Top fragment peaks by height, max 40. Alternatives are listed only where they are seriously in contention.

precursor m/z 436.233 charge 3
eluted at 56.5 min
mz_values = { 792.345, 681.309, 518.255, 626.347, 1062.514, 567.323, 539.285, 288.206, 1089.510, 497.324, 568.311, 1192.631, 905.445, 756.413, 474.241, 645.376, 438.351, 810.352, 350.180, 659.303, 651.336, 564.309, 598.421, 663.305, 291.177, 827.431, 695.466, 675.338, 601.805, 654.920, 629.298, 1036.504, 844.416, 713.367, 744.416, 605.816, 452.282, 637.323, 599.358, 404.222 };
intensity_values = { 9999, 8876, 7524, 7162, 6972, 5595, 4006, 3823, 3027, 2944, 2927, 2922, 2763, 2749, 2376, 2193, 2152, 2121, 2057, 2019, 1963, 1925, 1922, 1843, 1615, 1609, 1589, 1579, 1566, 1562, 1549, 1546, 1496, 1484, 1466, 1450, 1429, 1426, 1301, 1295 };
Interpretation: NLRLEYDDLR - probable, 90%
Mods: none
Formula: C56H91N17O19
Calculated monoisotopic mass: 1305.6677 Da
Matched intensity: 43%
Bonds covered: 5 of 9
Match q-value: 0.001
Precursor neutral mass: 1305.677 Da
Order not shown by the fragments: L2-L4, L9-R10
Marked peaks: 288.206 [y2], 497.324 [b4], 518.255 [y4], 663.305 [y5-H2O], 681.309 [y5], 792.345 [y6-H2O], 810.352 [y6], 905.445 [y7-H2O], 1062.514 [y8-NH3], 1192.631 [y9]

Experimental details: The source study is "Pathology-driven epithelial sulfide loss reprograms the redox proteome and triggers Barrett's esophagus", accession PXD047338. The biological material was derived from Homo sapiens. Conditions of this sample: material: esophageal biopsy. The proteins were cleaved with trypsin. The mass spectrometer was timsTOF Pro 2.